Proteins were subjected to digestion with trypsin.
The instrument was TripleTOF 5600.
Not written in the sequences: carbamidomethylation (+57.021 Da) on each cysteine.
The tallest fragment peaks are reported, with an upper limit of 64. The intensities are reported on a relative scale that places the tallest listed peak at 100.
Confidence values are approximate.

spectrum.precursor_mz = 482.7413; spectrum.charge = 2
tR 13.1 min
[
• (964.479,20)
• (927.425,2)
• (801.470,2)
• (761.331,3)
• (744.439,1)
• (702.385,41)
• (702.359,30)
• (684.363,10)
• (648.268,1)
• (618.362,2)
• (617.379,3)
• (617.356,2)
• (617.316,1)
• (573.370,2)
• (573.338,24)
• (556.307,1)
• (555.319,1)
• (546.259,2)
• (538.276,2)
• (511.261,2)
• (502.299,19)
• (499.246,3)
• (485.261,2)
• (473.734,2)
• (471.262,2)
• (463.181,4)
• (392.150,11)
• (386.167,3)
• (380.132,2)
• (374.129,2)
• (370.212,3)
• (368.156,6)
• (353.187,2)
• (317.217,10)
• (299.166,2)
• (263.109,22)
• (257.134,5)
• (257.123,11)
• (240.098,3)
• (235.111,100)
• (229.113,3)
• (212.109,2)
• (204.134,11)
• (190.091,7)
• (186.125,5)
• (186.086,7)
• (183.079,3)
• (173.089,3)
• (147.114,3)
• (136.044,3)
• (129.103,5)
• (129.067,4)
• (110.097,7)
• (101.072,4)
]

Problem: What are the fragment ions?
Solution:
- y(1), 147.114
- y(2), 204.134
- y(3), 317.217
- y(5), 502.299
- y(6), 573.338
- y(7), 702.385
- y(8), 801.470
- b(2), 263.109
- b(3), 392.150
- b(4), 463.181
- b(6), 648.268
- b(7), 761.331
- y(1)-18, 129.103
- y(2)-18, 186.125
- y(5)-17, 485.261
- y(6)-17, 556.307
- y(7)-18, 684.363
- b(3)-18, 374.129
- a(1), 136.044
- a(2), 235.111
- p-18^2, 473.734
- p, 964.479
- int(AG), 129.067
- int(GQ), 186.086
- int(AGQ), 257.123
- int(AGQL), 370.212
- int(EAGQ), 386.167
- Q immonium, 101.072

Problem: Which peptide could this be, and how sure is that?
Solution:
1. M(+31.99)VEAGQLGK | 0.90